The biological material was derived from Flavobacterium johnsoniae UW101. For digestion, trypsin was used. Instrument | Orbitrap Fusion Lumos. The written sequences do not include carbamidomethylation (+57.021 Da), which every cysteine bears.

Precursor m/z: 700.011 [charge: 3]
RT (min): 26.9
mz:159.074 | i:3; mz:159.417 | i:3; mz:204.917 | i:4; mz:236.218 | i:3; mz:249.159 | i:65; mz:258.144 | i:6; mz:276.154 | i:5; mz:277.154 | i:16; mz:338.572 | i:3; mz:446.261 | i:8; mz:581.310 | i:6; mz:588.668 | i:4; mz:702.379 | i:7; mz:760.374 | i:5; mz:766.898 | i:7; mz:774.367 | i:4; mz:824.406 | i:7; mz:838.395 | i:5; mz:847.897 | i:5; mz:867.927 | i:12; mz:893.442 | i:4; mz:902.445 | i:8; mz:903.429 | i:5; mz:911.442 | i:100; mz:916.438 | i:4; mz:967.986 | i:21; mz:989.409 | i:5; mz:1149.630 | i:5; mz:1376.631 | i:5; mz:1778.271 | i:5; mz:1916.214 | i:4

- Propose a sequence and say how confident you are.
  YLSSDELEGRDTGTKGIEK, confident, 99%

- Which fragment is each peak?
  249.159 (a2), 258.144 (y2-H2O), 276.154 (y2), 277.154 (b2), 446.261 (y4), 581.310 (y11^2+), 702.379 (y13^2+), 766.898 (y14^2+), 824.406 (y15^2+), 867.927 (y16^2+), 902.445 (y17-H2O^2+), 903.429 (b17-NH3^2+), 911.442 (y17^2+), 967.986 (y18^2+)